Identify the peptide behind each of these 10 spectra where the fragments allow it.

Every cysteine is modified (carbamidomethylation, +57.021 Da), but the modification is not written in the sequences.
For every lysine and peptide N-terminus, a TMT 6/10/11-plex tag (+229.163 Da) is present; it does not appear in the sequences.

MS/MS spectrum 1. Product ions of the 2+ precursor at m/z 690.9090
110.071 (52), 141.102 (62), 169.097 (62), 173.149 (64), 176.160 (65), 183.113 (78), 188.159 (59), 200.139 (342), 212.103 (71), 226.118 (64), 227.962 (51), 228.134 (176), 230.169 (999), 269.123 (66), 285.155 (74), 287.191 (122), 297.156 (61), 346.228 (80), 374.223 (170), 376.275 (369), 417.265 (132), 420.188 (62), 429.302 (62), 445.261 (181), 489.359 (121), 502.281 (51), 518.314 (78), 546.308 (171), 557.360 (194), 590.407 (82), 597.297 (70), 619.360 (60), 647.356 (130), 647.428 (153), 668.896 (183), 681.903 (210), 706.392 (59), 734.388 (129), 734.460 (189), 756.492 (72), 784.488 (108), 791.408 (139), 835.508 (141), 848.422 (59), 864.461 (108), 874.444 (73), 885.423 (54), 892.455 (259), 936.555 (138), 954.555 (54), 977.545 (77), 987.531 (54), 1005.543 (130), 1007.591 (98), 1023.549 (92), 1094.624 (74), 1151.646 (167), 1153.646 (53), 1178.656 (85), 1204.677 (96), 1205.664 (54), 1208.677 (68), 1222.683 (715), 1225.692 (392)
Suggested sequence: GSATTSGTLK, very strong
Explained peaks:
110.071 52 unknown
141.102 62 unknown
169.097 62 unknown
173.149 64 unknown
176.160 65 unknown
183.113 78 unknown
188.159 59 unknown
200.139 342 unknown
212.103 71 unknown
226.118 64 unknown
227.962 51 unknown
228.134 176 unknown
230.169 999 tag ion
269.123 66 unknown
285.155 74 unknown
287.191 122 b1
297.156 61 unknown
346.228 80 a2
374.223 170 b2
376.275 369 y1
417.265 132 a3
420.188 62 unknown
429.302 62 unknown
445.261 181 b3
489.359 121 y2
502.281 51 unknown
518.314 78 a4
546.308 171 b4
557.360 194 unknown
590.407 82 y3
597.297 70 unknown
619.360 60 a5
647.356 130 b5
647.428 153 y4
668.896 183 unknown
681.903 210 parent-H2O^2
706.392 59 a6
734.388 129 b6
734.460 189 y5
756.492 72 unknown
784.488 108 unknown
791.408 139 b7
835.508 141 y6
848.422 59 unknown
864.461 108 a8
874.444 73 b8-H2O
885.423 54 unknown
892.455 259 b8
936.555 138 y7
954.555 54 unknown
977.545 77 a9
987.531 54 b9-H2O
1005.543 130 b9
1007.591 98 y8
1023.549 92 unknown
1094.624 74 y9
1151.646 167 unknown
1153.646 53 unknown
1178.656 85 unknown
1204.677 96 unknown
1205.664 54 unknown
1208.677 68 unknown
1222.683 715 unknown
1225.692 392 unknown

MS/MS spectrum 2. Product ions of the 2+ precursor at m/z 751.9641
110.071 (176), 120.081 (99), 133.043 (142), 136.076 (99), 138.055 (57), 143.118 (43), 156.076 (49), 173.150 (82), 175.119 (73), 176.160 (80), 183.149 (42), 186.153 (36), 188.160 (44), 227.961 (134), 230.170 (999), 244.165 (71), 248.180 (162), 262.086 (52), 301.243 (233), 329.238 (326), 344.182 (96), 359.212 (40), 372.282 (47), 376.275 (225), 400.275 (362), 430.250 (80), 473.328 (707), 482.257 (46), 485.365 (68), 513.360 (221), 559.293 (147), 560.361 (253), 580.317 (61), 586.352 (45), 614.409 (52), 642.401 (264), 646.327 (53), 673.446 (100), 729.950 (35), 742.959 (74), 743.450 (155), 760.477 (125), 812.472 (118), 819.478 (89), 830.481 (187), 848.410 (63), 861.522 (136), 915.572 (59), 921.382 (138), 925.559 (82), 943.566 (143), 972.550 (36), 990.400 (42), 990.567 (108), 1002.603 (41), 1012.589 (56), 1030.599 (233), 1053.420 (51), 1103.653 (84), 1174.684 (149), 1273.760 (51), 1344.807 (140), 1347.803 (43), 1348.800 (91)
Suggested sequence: VALETSLSPK, very strong
Explained peaks:
110.071 176 unknown
120.081 99 unknown
133.043 142 unknown
136.076 99 unknown
138.055 57 unknown
143.118 43 unknown
156.076 49 unknown
173.150 82 unknown
175.119 73 unknown
176.160 80 unknown
183.149 42 unknown
186.153 36 unknown
188.160 44 unknown
227.961 134 unknown
230.170 999 tag ion
244.165 71 unknown
248.180 162 unknown
262.086 52 unknown
301.243 233 a1
329.238 326 b1
344.182 96 internal LET
359.212 40 unknown
372.282 47 a2
376.275 225 y1
400.275 362 b2
430.250 80 unknown
473.328 707 y2
482.257 46 unknown
485.365 68 a3
513.360 221 b3
559.293 147 unknown
560.361 253 y3
580.317 61 unknown
586.352 45 unknown
614.409 52 a4
642.401 264 b4
646.327 53 unknown
673.446 100 y4
729.950 35 unknown
742.959 74 parent-H2O^2
743.450 155 b5
760.477 125 y5
812.472 118 b6-H2O
819.478 89 unknown
830.481 187 b6
848.410 63 unknown
861.522 136 y6
915.572 59 a7
921.382 138 unknown
925.559 82 b7-H2O
943.566 143 b7
972.550 36 y7-H2O
990.400 42 unknown
990.567 108 y7
1002.603 41 a8
1012.589 56 b8-H2O
1030.599 233 b8
1053.420 51 unknown
1103.653 84 y8
1174.684 149 y9
1273.760 51 unknown
1344.807 140 unknown
1347.803 43 unknown
1348.800 91 unknown

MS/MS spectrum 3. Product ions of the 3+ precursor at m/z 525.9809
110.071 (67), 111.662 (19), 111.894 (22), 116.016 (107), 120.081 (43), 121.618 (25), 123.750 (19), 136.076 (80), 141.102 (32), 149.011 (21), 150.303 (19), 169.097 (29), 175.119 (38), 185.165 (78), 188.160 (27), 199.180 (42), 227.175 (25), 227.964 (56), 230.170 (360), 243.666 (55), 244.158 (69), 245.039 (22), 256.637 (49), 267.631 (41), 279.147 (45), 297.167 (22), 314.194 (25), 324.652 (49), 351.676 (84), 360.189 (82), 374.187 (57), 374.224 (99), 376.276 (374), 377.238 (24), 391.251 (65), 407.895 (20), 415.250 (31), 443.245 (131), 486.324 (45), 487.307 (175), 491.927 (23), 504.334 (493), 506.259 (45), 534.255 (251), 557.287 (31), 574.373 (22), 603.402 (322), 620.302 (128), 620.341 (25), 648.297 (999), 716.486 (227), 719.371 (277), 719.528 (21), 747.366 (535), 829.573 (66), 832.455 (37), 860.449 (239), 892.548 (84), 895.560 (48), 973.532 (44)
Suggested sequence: SGCNVLLVQK, very strong
Explained peaks:
110.071 67 unknown
111.662 19 unknown
111.894 22 unknown
116.016 107 unknown
120.081 43 unknown
121.618 25 unknown
123.750 19 unknown
136.076 80 unknown
141.102 32 unknown
149.011 21 unknown
150.303 19 unknown
169.097 29 unknown
175.119 38 unknown
185.165 78 unknown
188.160 27 unknown
199.180 42 internal LL-CO
227.175 25 internal LL
227.964 56 unknown
230.170 360 tag ion
243.666 55 unknown
244.158 69 y2-NH3^2
245.039 22 unknown
256.637 49 unknown
267.631 41 unknown
279.147 45 unknown
297.167 22 unknown
314.194 25 unknown
324.652 49 unknown
351.676 84 unknown
360.189 82 unknown
374.187 57 unknown
374.224 99 b2
376.276 374 y1
377.238 24 unknown
391.251 65 unknown
407.895 20 unknown
415.250 31 unknown
443.245 131 unknown
486.324 45 y2-H2O
487.307 175 y2-NH3
491.927 23 unknown
504.334 493 y2
506.259 45 a3
534.255 251 b3
557.287 31 unknown
574.373 22 unknown
603.402 322 y3
620.302 128 a4
620.341 25 unknown
648.297 999 b4
716.486 227 y4
719.371 277 a5
719.528 21 unknown
747.366 535 b5
829.573 66 y5
832.455 37 a6
860.449 239 b6
892.548 84 unknown
895.560 48 unknown
973.532 44 b7

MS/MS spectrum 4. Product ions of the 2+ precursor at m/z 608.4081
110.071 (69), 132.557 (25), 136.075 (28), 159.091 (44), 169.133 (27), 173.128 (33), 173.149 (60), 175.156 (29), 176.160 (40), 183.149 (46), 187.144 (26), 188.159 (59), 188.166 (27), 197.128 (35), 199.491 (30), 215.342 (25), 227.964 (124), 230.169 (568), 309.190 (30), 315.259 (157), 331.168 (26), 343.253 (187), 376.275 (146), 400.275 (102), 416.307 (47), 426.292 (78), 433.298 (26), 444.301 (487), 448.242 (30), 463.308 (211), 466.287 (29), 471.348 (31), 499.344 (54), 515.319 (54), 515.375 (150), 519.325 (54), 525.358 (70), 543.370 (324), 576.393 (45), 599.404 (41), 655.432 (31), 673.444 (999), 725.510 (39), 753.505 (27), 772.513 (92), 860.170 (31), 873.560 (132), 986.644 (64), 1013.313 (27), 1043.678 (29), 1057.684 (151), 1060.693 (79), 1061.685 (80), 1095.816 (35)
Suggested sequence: LTVPISK, very strong
Explained peaks:
110.071 69 unknown
132.557 25 unknown
136.075 28 unknown
159.091 44 unknown
169.133 27 internal VP-CO
173.128 33 unknown
173.149 60 unknown
175.156 29 unknown
176.160 40 unknown
183.149 46 unknown
187.144 26 unknown
188.159 59 unknown
188.166 27 unknown
197.128 35 internal VP
199.491 30 unknown
215.342 25 unknown
227.964 124 unknown
230.169 568 tag ion
309.190 30 unknown
315.259 157 a1
331.168 26 unknown
343.253 187 b1
376.275 146 y1
400.275 102 unknown
416.307 47 a2
426.292 78 b2-H2O
433.298 26 unknown
444.301 487 b2
448.242 30 unknown
463.308 211 y2
466.287 29 unknown
471.348 31 unknown
499.344 54 unknown
515.319 54 unknown
515.375 150 a3
519.325 54 unknown
525.358 70 b3-H2O
543.370 324 b3
576.393 45 y3
599.404 41 parent-H2O^2
655.432 31 y4-H2O
673.444 999 y4
725.510 39 a5
753.505 27 b5
772.513 92 y5
860.170 31 unknown
873.560 132 y6
986.644 64 unknown
1013.313 27 unknown
1043.678 29 unknown
1057.684 151 unknown
1060.693 79 unknown
1061.685 80 unknown
1095.816 35 unknown

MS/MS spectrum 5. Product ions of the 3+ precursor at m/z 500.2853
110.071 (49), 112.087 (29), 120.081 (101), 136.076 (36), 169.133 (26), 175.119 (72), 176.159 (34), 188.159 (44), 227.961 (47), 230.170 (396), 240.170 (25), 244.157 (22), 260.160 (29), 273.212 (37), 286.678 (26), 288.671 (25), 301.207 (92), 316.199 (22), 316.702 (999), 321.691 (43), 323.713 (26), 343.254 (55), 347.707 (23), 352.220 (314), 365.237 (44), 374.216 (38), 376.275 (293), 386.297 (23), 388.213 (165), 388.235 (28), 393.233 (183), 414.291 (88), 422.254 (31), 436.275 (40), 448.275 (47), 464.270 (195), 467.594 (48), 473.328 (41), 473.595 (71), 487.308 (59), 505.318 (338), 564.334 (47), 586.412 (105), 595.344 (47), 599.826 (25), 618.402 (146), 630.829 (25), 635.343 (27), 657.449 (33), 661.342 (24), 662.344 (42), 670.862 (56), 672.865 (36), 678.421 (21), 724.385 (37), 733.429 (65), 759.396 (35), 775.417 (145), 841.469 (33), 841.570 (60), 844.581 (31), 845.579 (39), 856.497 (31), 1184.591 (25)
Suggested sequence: AFFEENKR, strong
Explained peaks:
110.071 49 unknown
112.087 29 immonium R-NH3
120.081 101 immonium F
136.076 36 unknown
169.133 26 unknown
175.119 72 y1
176.159 34 unknown
188.159 44 unknown
227.961 47 unknown
230.170 396 tag ion
240.170 25 unknown
244.157 22 unknown
260.160 29 unknown
273.212 37 a1
286.678 26 unknown
288.671 25 unknown
301.207 92 b1
316.199 22 unknown
316.702 999 unknown
321.691 43 unknown
323.713 26 y3^2
343.254 55 unknown
347.707 23 unknown
352.220 314 unknown
365.237 44 unknown
374.216 38 unknown
376.275 293 unknown
386.297 23 unknown
388.213 165 unknown
388.235 28 y4^2
393.233 183 unknown
414.291 88 unknown
422.254 31 unknown
436.275 40 unknown
448.275 47 b2
464.270 195 unknown
467.594 48 unknown
473.328 41 unknown
473.595 71 unknown
487.308 59 unknown
505.318 338 unknown
564.334 47 unknown
586.412 105 unknown
595.344 47 b3
599.826 25 y7^2
618.402 146 unknown
630.829 25 unknown
635.343 27 unknown
657.449 33 unknown
661.342 24 unknown
662.344 42 unknown
670.862 56 unknown
672.865 36 unknown
678.421 21 unknown
724.385 37 b4
733.429 65 unknown
759.396 35 unknown
775.417 145 unknown
841.469 33 unknown
841.570 60 unknown
844.581 31 unknown
845.579 39 unknown
856.497 31 unknown
1184.591 25 unknown

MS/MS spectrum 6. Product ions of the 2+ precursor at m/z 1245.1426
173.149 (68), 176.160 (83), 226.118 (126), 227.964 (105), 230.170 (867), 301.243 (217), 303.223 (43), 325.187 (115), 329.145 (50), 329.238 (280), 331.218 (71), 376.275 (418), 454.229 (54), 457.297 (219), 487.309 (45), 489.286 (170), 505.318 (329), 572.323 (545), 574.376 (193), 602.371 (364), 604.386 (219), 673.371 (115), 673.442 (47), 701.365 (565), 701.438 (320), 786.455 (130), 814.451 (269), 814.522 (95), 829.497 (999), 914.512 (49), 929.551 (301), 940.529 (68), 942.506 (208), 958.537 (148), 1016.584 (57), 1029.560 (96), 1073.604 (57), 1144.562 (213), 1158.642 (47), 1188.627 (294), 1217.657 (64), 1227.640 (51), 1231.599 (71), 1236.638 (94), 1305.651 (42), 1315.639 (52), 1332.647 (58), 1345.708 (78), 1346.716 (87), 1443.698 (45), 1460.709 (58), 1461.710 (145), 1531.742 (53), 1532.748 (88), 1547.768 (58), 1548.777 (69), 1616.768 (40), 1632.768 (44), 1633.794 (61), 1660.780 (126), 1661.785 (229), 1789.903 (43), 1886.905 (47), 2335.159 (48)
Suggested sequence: VQDEIQSDSTQAEPQVEK, very strong
Explained peaks:
173.149 68 unknown
176.160 83 unknown
226.118 126 internal PQ
227.964 105 unknown
230.170 867 tag ion
301.243 217 a1
303.223 43 unknown
325.187 115 internal PQV
329.145 50 internal QAE
329.238 280 b1
331.218 71 unknown
376.275 418 y1
454.229 54 internal EPQV
457.297 219 b2
487.309 45 y2-H2O
489.286 170 unknown
505.318 329 y2
572.323 545 b3
574.376 193 unknown
602.371 364 unknown
604.386 219 y3
673.371 115 a4
673.442 47 unknown
701.365 565 b4
701.438 320 unknown
786.455 130 a5
814.451 269 b5
814.522 95 unknown
829.497 999 y5
914.512 49 a6
929.551 301 unknown
940.529 68 y6-H2O
942.506 208 b6
958.537 148 y6
1016.584 57 unknown
1029.560 96 unknown
1073.604 57 unknown
1144.562 213 b8
1158.642 47 unknown
1188.627 294 unknown
1217.657 64 unknown
1227.640 51 unknown
1231.599 71 b9
1236.638 94 parent-NH3^2
1305.651 42 unknown
1315.639 52 unknown
1332.647 58 b10
1345.708 78 y10
1346.716 87 y10 iso1
1443.698 45 unknown
1460.709 58 b11
1461.710 145 unknown
1531.742 53 b12
1532.748 88 b12 iso1
1547.768 58 y12
1548.777 69 y12 iso1
1616.768 40 unknown
1632.768 44 unknown
1633.794 61 unknown
1660.780 126 b13
1661.785 229 b13 iso1
1789.903 43 unknown
1886.905 47 unknown
2335.159 48 unknown

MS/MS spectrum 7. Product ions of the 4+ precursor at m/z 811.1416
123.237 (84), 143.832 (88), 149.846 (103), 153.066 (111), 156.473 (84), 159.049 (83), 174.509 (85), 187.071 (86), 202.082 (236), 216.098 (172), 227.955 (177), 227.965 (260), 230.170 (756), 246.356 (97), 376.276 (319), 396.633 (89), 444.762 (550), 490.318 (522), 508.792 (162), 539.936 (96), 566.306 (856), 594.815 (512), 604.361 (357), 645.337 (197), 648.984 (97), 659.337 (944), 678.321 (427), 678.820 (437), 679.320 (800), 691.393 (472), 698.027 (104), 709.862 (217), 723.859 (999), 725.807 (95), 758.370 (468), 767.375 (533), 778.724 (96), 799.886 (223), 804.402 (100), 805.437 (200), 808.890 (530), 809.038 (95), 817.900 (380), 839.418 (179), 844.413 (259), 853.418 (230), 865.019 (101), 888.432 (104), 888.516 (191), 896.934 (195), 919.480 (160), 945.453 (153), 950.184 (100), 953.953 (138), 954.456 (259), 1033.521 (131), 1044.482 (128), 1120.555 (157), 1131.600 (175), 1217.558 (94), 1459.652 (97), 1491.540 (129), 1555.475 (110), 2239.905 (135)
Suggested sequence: EKGDGADGEESTASNTNSNNNSNNK, moderate; or KEGDGADGEESTASNTNSNNNSNNK, very weak
The peaks leave doubt about the order of one residue pair.
Explained peaks (first sequence):
123.237 84 unknown
143.832 88 unknown
149.846 103 unknown
153.066 111 unknown
156.473 84 unknown
159.049 83 unknown
174.509 85 unknown
187.071 86 internal AD
202.082 236 internal SN
216.098 172 internal NT
227.955 177 unknown
227.965 260 unknown
230.170 756 tag ion
246.356 97 unknown
376.276 319 y1
396.633 89 unknown
444.762 550 b4^2
490.318 522 y2
508.792 162 b6^2
539.936 96 unknown
566.306 856 b7^2
594.815 512 b8^2
604.361 357 y3
645.337 197 unknown
648.984 97 unknown
659.337 944 b9^2
678.321 427 unknown
678.820 437 unknown
679.320 800 unknown
691.393 472 y4
698.027 104 unknown
709.862 217 unknown
723.859 999 b10^2
725.807 95 unknown
758.370 468 b11-H2O^2
767.375 533 b11^2
778.724 96 unknown
799.886 223 unknown
804.402 100 unknown
805.437 200 y5
808.890 530 b12-H2O^2
809.038 95 unknown
817.900 380 b12^2
839.418 179 unknown
844.413 259 b13-H2O^2
853.418 230 b13^2
865.019 101 unknown
888.432 104 unknown
888.516 191 b4
896.934 195 b14^2
919.480 160 y6
945.453 153 unknown
950.184 100 unknown
953.953 138 b15^2
954.456 259 b15^2 iso1
1033.521 131 y7
1044.482 128 unknown
1120.555 157 y8
1131.600 175 b7
1217.558 94 unknown
1459.652 97 unknown
1491.540 129 unknown
1555.475 110 unknown
2239.905 135 unknown

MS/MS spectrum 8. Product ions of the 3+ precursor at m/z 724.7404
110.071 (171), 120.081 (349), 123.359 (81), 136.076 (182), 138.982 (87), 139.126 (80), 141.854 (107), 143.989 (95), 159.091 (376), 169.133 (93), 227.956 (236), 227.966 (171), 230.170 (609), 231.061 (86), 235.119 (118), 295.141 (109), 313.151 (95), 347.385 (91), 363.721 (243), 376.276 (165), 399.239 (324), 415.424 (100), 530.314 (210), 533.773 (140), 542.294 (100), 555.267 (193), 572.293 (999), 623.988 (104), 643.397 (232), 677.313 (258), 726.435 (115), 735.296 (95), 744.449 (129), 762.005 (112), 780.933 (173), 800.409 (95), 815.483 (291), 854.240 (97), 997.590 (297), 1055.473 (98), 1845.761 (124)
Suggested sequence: TAQLTALSMLLLDPHYR, strong
Explained peaks:
110.071 171 immonium H
120.081 349 unknown
123.359 81 unknown
136.076 182 immonium Y
138.982 87 unknown
139.126 80 unknown
141.854 107 unknown
143.989 95 unknown
159.091 376 unknown
169.133 93 unknown
227.956 236 unknown
227.966 171 unknown
230.170 609 tag ion
231.061 86 unknown
235.119 118 unknown
295.141 109 unknown
313.151 95 unknown
347.385 91 unknown
363.721 243 unknown
376.276 165 unknown
399.239 324 unknown
415.424 100 unknown
530.314 210 b3
533.773 140 unknown
542.294 100 unknown
555.267 193 y4-NH3
572.293 999 y4
623.988 104 unknown
643.397 232 b4
677.313 258 unknown
726.435 115 b5-H2O
735.296 95 unknown
744.449 129 b5
762.005 112 unknown
780.933 173 unknown
800.409 95 y6
815.483 291 b6
854.240 97 unknown
997.590 297 b8-H2O
1055.473 98 unknown
1845.761 124 unknown

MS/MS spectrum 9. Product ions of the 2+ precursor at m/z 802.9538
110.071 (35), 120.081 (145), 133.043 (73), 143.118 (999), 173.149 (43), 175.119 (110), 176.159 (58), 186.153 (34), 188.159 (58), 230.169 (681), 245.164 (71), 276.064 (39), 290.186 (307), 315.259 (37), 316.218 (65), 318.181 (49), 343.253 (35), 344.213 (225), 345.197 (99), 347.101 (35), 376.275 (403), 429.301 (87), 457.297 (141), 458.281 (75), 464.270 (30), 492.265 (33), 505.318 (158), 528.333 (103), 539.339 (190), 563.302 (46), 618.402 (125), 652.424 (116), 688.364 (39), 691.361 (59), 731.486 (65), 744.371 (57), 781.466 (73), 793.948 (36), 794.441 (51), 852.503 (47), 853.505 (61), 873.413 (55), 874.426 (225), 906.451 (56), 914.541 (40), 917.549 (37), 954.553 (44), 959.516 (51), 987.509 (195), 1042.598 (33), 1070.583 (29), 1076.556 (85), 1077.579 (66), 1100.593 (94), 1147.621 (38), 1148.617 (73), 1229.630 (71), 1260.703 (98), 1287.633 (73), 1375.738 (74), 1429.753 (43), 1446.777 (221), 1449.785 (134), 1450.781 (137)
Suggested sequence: NLACDALIEK, strong
Explained peaks:
110.071 35 unknown
120.081 145 unknown
133.043 73 immonium C(cam)
143.118 999 unknown
173.149 43 unknown
175.119 110 unknown
176.159 58 unknown
186.153 34 unknown
188.159 58 unknown
230.169 681 tag ion
245.164 71 unknown
276.064 39 unknown
290.186 307 unknown
315.259 37 unknown
316.218 65 a1
318.181 49 unknown
343.253 35 unknown
344.213 225 b1
345.197 99 unknown
347.101 35 internal ACD
376.275 403 y1
429.301 87 a2
457.297 141 b2
458.281 75 unknown
464.270 30 unknown
492.265 33 unknown
505.318 158 y2
528.333 103 b3
539.339 190 unknown
563.302 46 unknown
618.402 125 y3
652.424 116 unknown
688.364 39 b4
691.361 59 unknown
731.486 65 y4
744.371 57 unknown
781.466 73 unknown
793.948 36 parent-H2O^2
794.441 51 parent-NH3^2
852.503 47 unknown
853.505 61 unknown
873.413 55 unknown
874.426 225 b6
906.451 56 unknown
914.541 40 unknown
917.549 37 y6
954.553 44 unknown
959.516 51 a7
987.509 195 b7
1042.598 33 unknown
1070.583 29 unknown
1076.556 85 unknown
1077.579 66 y7
1100.593 94 b8
1147.621 38 unknown
1148.617 73 y8
1229.630 71 b9
1260.703 98 unknown
1287.633 73 unknown
1375.738 74 unknown
1429.753 43 unknown
1446.777 221 unknown
1449.785 134 unknown
1450.781 137 unknown

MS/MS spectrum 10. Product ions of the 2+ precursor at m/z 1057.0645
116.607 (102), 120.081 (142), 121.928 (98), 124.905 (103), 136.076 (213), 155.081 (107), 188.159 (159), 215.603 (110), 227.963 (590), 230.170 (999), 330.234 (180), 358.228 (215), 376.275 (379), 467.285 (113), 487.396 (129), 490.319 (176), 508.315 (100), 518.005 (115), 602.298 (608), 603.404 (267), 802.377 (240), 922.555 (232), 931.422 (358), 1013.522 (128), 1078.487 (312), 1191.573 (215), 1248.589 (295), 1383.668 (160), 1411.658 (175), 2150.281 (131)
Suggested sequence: QEDAEEFLGYVLNK, very strong
Explained peaks:
116.607 102 unknown
120.081 142 immonium F
121.928 98 unknown
124.905 103 unknown
136.076 213 immonium Y
155.081 107 unknown
188.159 159 unknown
215.603 110 unknown
227.963 590 unknown
230.170 999 tag ion
330.234 180 a1
358.228 215 b1
376.275 379 y1
467.285 113 unknown
487.396 129 unknown
490.319 176 y2
508.315 100 unknown
518.005 115 unknown
602.298 608 b3
603.404 267 y3
802.377 240 b5
922.555 232 y6
931.422 358 b6
1013.522 128 unknown
1078.487 312 b7
1191.573 215 b8
1248.589 295 b9
1383.668 160 a10
1411.658 175 b10
2150.281 131 unknown

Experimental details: The sample was obtained from Drosophila melanogaster. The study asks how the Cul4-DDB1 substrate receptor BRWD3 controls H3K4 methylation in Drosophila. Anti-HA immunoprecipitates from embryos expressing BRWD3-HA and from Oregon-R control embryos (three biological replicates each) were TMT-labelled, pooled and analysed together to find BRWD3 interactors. 18-24 h embryos lysed in NP40 buffer; anti-HA magnetic bead IP; methanol/chloroform precipitation, trypsin digestion, TMT10plex labelling, pooled; MudPIT (C18/SCX) nanoLC-MS/MS with data-dependent HCD on Orbitrap. The sample: material: embryos; time: 18-24 h after egg laying; extract: anti-HA immunoprecipitation; mixed conditions: BRWD3-HA IP and Oregon-R control IP, 3 replicates each. The protease used was trypsin. Spectra were recorded on Orbitrap Fusion using HCD fragmentation.